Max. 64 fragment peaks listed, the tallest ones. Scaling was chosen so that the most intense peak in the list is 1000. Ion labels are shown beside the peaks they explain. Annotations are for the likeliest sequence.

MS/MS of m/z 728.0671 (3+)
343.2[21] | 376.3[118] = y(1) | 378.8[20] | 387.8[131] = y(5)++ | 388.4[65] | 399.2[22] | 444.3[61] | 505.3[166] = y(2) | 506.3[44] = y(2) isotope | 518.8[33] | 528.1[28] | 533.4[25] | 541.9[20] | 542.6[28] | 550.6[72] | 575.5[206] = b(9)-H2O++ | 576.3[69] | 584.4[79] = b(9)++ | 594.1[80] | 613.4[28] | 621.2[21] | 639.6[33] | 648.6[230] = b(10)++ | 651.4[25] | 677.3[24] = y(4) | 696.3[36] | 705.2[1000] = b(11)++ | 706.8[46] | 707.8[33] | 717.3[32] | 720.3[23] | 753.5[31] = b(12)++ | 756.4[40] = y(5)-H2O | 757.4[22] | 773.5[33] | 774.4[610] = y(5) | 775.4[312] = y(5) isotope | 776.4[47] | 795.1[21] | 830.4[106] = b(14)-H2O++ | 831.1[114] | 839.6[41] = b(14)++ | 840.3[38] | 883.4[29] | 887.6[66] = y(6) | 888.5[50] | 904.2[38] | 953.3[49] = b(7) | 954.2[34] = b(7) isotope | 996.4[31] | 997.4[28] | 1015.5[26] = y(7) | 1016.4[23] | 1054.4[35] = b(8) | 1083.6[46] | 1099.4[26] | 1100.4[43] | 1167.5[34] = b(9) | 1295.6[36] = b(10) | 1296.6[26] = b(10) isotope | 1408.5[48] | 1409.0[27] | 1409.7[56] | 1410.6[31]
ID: [+229.1629]-GM[+15.9949]N[+0.9840]ALGYTLQLPTAEK[+229.1629]
Conf.: 90%
Chemical formula: C91[13C]8H162N20[15N]2O30S; Monoisotopic mass: 2181.1757 Da; Precursor error: +1.7 ppm; Backbone bonds with an ion: 8 of 15; Precursor neutral mass: 2181.179 Da

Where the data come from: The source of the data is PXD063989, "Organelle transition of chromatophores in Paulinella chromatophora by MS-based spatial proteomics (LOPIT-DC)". The specimen is from Paulinella chromatophora. Bead-beating lysis, differential centrifugation into 10 fractions plus lysate; protein aggregation capture with trypsin digestion; TMT 11-plex labelling and pooling; 8 peptide fractions by BioSPE PepFrac tips; Orbitrap Fusion Lumos. Sample details: material: cells; channels: 10 differential centrifugation fractions plus whole cell lysate. The sample was digested using trypsin. MS/MS on Orbitrap Fusion Lumos, fragmentation by CID. Fragment tolerance: 0.5 m/z.